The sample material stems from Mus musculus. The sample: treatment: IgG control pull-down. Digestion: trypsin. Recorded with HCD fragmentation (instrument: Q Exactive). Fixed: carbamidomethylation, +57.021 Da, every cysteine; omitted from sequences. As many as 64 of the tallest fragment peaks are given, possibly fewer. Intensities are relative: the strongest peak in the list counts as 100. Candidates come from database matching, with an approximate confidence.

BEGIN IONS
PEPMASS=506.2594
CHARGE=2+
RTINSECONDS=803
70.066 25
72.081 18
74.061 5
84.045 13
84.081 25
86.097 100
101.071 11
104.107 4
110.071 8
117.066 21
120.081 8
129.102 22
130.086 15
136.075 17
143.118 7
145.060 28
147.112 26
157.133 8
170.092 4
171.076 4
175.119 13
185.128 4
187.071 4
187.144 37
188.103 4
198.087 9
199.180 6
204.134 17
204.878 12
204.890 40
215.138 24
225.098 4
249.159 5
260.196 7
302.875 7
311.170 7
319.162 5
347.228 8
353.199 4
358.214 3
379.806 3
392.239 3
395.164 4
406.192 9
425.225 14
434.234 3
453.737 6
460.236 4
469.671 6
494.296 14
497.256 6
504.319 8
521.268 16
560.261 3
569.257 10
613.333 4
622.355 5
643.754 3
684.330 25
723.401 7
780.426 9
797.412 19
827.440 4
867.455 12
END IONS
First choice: SGSGTQFSLK
Chance of being right: 0.99
Theoretical neutral mass: 1010.5033 Da
Precursor mass error: +1.0 ppm
Matched intensity: 47%
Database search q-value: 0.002
Observed mass: 1010.504 Da
Assigned peaks:
147.112 y1
260.196 y2
347.228 y3
494.296 y4
622.355 y5
723.401 y6
780.426 y7
867.455 y8
434.234 y8(2+)
145.060 b2
129.102 y1-H2O
130.086 y1-NH3
353.199 y6-H2O(2+)
425.225 y8-H2O(2+)
453.737 y9-H2O(2+)
117.066 a2
497.256 p-H2O(2+)
74.061 Imm-T
84.045 Imm-Q-NH3
84.081 Imm-K-NH3
86.097 Imm-L/I
101.071 Imm-Q
120.081 Imm-F